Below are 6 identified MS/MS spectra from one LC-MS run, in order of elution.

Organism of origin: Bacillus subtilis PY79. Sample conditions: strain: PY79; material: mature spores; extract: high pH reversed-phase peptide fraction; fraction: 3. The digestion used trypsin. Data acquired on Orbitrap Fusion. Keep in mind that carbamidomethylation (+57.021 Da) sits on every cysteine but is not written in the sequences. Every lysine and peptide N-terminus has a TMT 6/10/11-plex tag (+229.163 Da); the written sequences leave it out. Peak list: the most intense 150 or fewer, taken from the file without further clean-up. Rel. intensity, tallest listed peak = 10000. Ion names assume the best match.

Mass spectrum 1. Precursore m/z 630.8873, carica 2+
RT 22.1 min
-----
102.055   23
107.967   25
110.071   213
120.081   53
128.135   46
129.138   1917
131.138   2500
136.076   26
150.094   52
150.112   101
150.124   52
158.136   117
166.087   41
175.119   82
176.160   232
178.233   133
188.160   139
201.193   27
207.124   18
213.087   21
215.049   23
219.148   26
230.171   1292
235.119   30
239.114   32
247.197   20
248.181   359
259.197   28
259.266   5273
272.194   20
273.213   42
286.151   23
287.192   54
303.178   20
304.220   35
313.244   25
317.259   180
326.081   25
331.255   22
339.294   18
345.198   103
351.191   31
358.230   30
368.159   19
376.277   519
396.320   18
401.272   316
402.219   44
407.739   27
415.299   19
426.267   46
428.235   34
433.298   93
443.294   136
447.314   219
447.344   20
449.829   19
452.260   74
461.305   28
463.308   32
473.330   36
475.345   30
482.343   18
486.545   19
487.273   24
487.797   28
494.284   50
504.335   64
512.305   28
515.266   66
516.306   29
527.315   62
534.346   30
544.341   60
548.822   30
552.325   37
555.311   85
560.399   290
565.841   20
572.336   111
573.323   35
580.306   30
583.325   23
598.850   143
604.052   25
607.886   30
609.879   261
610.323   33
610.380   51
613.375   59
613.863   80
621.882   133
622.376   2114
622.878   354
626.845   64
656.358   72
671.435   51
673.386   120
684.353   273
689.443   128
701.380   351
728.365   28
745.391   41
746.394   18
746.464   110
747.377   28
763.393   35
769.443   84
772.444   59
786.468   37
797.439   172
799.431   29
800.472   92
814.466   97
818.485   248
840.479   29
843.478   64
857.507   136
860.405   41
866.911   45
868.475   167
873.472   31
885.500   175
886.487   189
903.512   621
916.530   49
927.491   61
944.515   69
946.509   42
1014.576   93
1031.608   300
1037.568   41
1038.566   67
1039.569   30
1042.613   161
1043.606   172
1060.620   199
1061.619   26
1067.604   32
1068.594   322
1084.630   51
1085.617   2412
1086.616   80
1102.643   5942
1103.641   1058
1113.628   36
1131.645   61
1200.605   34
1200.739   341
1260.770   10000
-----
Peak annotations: y1 +K = 376.277, y2 +A = 447.314, y3 +L = 560.399, y4 +E = 689.443, y5 +E = 818.485, y6(2+) +R = 487.797, b1 +G = 287.192, b2 +R = 443.294, b3 +E = 572.336, b4 +E = 701.380, b4(2+) = 351.191, b5 +L = 814.466, b5(2+) = 407.739, b6 +A = 885.500, y4-H2O = 671.435, y5-H2O = 800.472, b2-NH3 = 426.267, b3-NH3 = 555.311, b4-NH3 = 684.353, b5-NH3 = 797.439, b6-NH3 = 868.475, a1 = 259.197, a2 = 415.299, a3 = 544.341, a4 = 673.386, a5 = 786.468, a6 = 857.507, prec-H2O(2+) = 621.882, prec-NH3(2+) = 622.376, prec = 1260.770, imm(E) = 102.055, tag ion = 230.171, tag reporter = 128.135, tag reporter = 129.138, tag reporter = 131.138, prec-NH3(2+) 13C = 622.878
Sequences that fit:
1. GREELAK, 0.90
Modified residues: only the fixed ones | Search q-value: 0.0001 | Protein's organism: Bacillus subtilis | Measured neutral mass: 1259.760 Da | Stretches of unproven order: none

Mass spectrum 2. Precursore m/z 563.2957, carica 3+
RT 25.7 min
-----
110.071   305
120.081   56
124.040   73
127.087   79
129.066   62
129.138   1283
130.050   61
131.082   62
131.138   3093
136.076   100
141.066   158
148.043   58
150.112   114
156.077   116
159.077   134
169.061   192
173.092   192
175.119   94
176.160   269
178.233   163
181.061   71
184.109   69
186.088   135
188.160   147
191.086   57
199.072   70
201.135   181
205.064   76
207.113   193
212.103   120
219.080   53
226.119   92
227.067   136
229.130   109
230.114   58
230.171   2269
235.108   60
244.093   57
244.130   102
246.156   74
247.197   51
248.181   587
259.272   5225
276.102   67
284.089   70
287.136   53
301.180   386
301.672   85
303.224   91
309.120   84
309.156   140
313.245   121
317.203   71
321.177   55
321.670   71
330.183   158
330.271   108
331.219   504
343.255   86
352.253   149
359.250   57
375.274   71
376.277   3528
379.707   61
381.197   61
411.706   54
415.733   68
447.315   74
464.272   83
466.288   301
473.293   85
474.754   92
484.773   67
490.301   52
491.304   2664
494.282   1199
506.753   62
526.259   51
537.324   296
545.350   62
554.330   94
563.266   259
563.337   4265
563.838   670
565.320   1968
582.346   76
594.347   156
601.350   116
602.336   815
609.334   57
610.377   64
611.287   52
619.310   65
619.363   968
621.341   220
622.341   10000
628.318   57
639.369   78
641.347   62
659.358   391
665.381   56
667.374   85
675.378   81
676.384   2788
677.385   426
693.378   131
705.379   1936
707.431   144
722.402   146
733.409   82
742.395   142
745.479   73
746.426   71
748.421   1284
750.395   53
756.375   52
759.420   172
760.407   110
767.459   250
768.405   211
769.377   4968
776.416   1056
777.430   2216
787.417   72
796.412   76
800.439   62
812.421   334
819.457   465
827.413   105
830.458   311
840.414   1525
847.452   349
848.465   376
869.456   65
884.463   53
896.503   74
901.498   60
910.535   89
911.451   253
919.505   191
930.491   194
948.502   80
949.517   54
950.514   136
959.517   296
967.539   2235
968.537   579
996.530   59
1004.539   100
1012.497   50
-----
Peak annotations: y1 +K = 376.277, y2 +D = 491.304, y2(2+) = 246.156, y3 +Q = 619.363, y4 +G = 676.384, y5 +T = 777.430, y6 +A = 848.465, y7 +A = 919.505, b1 +T = 331.219, b2 +Y = 494.282, b3 +A = 565.320, b4 +G = 622.341, b5 +M(+15.99) = 769.377, b6 +A = 840.414, b7 +A = 911.451, b8 +T = 1012.497, y1-NH3 = 359.250, y2-H2O = 473.293, y3-H2O = 601.350, y3-NH3 = 602.336, y3-H2O(2+) = 301.180, y3-NH3(2+) = 301.672, y4-NH3 = 659.358, y4-NH3(2+) = 330.183, y5-H2O = 759.420, y5-NH3 = 760.407, y6-H2O = 830.458, y6-H2O(2+) = 415.733, y7-H2O = 901.498, b5-CH4SO = 705.379, b6-CH4SO = 776.416, b7-CH4SO = 847.452, b8-CH4SO = 948.502, a1 = 303.224, a2 = 466.288, a3 = 537.324, a4 = 594.347, a6 = 812.421, internal-AG = 129.066, internal-TG-CO = 131.082, internal-TG-H2O = 141.066, internal-TG = 159.077, internal-AT = 173.092, internal-GQ = 186.088, internal-M(+15.99)A-CO = 191.086, internal-GM(+15.99) = 205.064, internal-YA-CO = 207.113, internal-ATG-H2O = 212.103, internal-M(+15.99)A = 219.080, internal-AAT-H2O = 226.119, internal-ATG = 230.114, internal-YA = 235.108, internal-QD = 244.093, internal-AAT = 244.130, internal-AGM(+15.99) = 276.102, internal-TGQ = 287.136, imm(Y) = 136.076, tag ion = 230.171, tag reporter = 129.138, tag reporter = 131.138, y4 13C = 677.385
Sequences that fit:
1. TYAGM(+15.99)AATGQDK, 0.99
Modified residues: oxidation on M5 | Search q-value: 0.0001 | Protein's organism: Bacillus subtilis | Measured neutral mass: 1686.865 Da | Stretches of unproven order: none

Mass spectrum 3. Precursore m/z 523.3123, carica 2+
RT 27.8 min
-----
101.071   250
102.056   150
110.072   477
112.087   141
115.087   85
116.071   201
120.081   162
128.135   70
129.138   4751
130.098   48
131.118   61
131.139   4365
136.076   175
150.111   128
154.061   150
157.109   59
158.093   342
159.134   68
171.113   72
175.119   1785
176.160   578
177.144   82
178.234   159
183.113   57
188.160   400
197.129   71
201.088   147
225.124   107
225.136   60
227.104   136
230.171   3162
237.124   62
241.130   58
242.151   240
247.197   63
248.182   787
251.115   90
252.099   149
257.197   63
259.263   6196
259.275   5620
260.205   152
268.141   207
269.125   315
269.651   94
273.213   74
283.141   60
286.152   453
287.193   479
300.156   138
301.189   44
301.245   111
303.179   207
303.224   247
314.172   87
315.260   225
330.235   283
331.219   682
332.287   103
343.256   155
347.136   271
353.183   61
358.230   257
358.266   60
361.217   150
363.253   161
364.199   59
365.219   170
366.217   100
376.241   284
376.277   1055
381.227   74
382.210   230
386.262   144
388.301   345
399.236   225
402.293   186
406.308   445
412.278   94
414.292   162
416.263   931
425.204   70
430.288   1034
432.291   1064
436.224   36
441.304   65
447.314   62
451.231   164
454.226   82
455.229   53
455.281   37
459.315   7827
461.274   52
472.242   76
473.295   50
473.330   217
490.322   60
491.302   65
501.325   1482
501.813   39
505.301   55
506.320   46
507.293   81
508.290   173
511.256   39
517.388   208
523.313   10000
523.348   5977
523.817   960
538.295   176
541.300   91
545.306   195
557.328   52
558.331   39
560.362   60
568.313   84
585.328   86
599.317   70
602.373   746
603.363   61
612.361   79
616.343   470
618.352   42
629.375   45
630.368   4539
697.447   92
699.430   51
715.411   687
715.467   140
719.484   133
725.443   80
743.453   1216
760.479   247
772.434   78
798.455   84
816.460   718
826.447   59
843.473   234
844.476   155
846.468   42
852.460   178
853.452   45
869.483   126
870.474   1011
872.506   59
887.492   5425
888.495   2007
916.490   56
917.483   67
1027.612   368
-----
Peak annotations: y1 +R = 175.119, y2 +Q = 303.179, y3 +L = 416.263, y4 +E = 545.306, y5 +A = 616.343, y6 +V = 715.411, b1 +T = 331.219, b2 +V = 430.288, b3 +A = 501.325, b4 +E = 630.368, b5 +L = 743.453, y1-H2O = 157.109, y1-NH3 = 158.093, y2-NH3 = 286.152, y3-NH3 = 399.236, y5-NH3 = 599.317, b2-H2O = 412.278, b4-H2O = 612.361, b5-H2O = 725.443, a1 = 303.224, a2 = 402.293, a3 = 473.330, a4 = 602.373, prec(2+) = 523.313, internal-VAE = 300.156, internal-AEL = 314.172, imm(Q) = 101.071, imm(E) = 102.056, imm(R-NH3) = 112.087, tag ion = 230.171, tag reporter = 128.135, tag reporter = 129.138, tag reporter = 131.139, prec(2+) 13C = 523.817
Sequences that fit:
1. TVAELQR, 0.99
Modified residues: only the fixed ones | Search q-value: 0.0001 | Protein's organism: Bacillus subtilis | Measured neutral mass: 1044.610 Da | Stretches of unproven order: none

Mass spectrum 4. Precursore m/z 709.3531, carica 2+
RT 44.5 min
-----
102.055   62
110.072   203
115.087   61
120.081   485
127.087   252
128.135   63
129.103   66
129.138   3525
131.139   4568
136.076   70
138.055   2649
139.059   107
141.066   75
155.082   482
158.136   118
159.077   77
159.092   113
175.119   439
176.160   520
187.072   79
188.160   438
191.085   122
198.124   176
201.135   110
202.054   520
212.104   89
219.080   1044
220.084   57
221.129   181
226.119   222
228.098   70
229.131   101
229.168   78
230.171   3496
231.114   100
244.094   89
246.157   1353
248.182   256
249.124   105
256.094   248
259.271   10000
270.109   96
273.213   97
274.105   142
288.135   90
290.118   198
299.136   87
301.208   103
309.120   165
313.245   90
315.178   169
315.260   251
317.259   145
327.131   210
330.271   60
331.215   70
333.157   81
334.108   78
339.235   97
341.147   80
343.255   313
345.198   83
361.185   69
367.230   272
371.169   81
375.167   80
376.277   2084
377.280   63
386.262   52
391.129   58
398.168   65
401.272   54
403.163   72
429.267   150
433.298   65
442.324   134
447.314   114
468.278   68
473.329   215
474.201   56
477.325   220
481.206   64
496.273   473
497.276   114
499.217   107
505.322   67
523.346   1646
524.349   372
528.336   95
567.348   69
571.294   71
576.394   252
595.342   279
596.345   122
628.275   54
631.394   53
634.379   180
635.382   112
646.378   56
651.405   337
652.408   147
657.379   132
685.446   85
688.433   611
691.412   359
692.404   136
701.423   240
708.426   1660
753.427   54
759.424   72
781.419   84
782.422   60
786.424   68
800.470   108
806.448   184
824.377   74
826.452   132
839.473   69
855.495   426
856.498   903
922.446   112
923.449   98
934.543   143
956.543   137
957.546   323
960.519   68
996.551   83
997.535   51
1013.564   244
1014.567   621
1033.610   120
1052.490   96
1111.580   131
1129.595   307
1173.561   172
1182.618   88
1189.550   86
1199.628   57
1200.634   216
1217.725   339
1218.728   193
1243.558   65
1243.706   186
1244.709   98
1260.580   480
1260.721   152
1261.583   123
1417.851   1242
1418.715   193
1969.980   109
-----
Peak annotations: y1 +R = 175.119, y2 +A = 246.157, y3 +D = 361.185, y7 = 922.446, b1 +H = 367.230, b2 +E = 496.273, b3 +V = 595.342, b4 +W = 781.419, y2-NH3 = 229.131, a1 = 339.235, a2 = 468.278, a3 = 567.348, a4 = 753.427, imm(E) = 102.055, imm(H) = 110.072, imm(F) = 120.081, imm(W) = 159.092, tag ion = 230.171, tag reporter = 128.135, tag reporter = 129.138, tag reporter = 131.139, b2 13C = 497.276, b3 13C = 596.345, b4 13C = 782.422, y7 13C = 923.449
Sequences that fit:
1. HEVWFEDAR, 0.90
Modified residues: only the fixed ones | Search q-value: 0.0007 | Measured neutral mass: 1416.692 Da | Stretches of unproven order: F5-E6

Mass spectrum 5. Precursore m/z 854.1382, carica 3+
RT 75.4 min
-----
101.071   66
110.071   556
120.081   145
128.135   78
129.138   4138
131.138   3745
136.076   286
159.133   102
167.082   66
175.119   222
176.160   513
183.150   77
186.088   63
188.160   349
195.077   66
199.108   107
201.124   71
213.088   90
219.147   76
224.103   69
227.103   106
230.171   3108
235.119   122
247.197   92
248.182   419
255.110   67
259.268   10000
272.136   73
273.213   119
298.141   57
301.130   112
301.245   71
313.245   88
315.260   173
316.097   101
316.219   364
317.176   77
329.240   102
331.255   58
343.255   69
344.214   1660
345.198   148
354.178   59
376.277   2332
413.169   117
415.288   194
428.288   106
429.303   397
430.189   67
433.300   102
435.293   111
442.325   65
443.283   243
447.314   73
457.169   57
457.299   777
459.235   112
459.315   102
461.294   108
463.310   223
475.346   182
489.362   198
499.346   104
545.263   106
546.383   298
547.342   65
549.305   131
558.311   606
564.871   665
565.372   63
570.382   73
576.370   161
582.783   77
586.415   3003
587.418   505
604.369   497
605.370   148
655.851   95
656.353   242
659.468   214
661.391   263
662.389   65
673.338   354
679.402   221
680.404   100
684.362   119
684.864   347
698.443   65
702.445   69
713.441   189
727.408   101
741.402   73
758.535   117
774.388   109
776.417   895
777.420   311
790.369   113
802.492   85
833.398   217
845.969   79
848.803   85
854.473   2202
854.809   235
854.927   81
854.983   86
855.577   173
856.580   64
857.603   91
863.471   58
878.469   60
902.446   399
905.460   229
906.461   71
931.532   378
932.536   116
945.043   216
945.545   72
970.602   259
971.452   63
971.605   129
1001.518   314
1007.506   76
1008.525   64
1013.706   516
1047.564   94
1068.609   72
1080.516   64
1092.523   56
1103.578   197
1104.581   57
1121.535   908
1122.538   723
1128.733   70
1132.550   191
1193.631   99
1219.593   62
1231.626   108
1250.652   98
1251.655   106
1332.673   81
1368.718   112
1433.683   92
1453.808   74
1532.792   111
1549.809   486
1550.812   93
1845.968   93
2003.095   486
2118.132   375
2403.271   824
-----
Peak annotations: y1 +K = 376.277, y2 +V = 475.346, y3 +A = 546.383, y4 +I = 659.468, y5 +V = 758.535, y6 +V = 857.603, y6(2+) = 429.303, y7 +R = 1013.706, y8 +D = 1128.733, y8(2+) = 564.871, y15(2+) = 945.043, y17 +ND = 2118.132, b1 +N = 344.214, b2 +V = 443.283, a1 = 316.219, a2 = 415.288, imm(Q) = 101.071, tag ion = 230.171, tag reporter = 128.135, tag reporter = 129.138, tag reporter = 131.138, y8(2+) 13C = 565.372, y15(2+) 13C = 945.545
Sequences that fit:
1. NVNDTQVMVSDDRVVIAVK, 0.90
Modified residues: only the fixed ones | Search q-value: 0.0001 | Protein's organism: Bacillus subtilis | Measured neutral mass: 2559.393 Da | Stretches of unproven order: N3-D4, T5-D11

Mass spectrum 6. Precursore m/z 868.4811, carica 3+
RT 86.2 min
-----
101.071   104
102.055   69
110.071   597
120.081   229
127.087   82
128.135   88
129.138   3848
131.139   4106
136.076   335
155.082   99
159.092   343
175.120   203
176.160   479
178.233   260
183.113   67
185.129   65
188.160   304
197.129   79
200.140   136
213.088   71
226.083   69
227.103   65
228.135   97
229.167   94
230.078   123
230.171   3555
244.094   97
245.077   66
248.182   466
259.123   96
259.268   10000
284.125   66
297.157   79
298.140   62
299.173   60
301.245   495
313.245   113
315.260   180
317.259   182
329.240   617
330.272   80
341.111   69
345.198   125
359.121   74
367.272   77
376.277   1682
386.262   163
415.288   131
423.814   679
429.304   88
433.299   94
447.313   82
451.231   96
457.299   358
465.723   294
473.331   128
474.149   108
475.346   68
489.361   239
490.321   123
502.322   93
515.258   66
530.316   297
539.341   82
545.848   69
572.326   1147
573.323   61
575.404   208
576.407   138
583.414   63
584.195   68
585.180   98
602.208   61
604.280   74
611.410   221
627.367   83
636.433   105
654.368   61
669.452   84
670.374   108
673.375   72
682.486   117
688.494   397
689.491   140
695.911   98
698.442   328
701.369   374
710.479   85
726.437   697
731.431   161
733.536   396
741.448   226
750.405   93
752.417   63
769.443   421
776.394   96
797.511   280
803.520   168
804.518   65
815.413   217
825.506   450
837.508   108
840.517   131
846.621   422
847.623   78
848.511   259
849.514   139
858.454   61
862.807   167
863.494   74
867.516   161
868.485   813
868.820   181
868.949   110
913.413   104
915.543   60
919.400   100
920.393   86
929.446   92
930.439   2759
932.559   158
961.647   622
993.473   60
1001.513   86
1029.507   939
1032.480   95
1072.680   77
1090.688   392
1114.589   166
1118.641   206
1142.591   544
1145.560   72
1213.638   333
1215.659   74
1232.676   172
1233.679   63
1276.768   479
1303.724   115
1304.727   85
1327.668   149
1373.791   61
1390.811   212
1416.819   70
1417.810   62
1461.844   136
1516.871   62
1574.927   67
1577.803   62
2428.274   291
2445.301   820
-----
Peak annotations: y1 +K = 376.277, y2 +K = 733.536, y2(2+) = 367.272, y3 +I = 846.621, y3(2+) = 423.814, y4 +D = 961.647, y5 +E = 1090.688, y5(2+) = 545.848, y6 +W = 1276.768, y7 +N = 1390.811, y7(2+) = 695.911, y8 +A = 1461.844, y8(2+) = 731.431, y9 +L = 1574.927, y10(2+) +V = 837.508, b1 +V = 329.240, b2 +Q = 457.299, b3 +D = 572.326, b4 +E = 701.369, b5 +N = 815.413, b6 +D = 930.439, b7 +V = 1029.507, b8 +L = 1142.591, b9 +A = 1213.638, b10 +N = 1327.668, b15(2+) = 1114.589, y5-H2O = 1072.680, y7-NH3 = 1373.791, b6-NH3 = 913.413, a1 = 301.245, a2 = 429.304, a4 = 673.375, a7 = 1001.513, prec-NH3(3+) = 862.807, prec(3+) = 868.485, internal-LAN = 299.173, internal-DEN-H2O = 341.111, internal-DEN = 359.121, internal-DEND = 474.149, imm(Q) = 101.071, imm(E) = 102.055, imm(W) = 159.092, tag ion = 230.171, tag reporter = 128.135, tag reporter = 129.138, tag reporter = 131.139, y3 13C = 847.623, prec(3+) 13C = 868.820
Sequences that fit:
1. VQDENDVLANWEDIKK, 0.99
Modified residues: only the fixed ones | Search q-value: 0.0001 | Protein's organism: Bacillus subtilis | Measured neutral mass: 2602.421 Da | Stretches of unproven order: none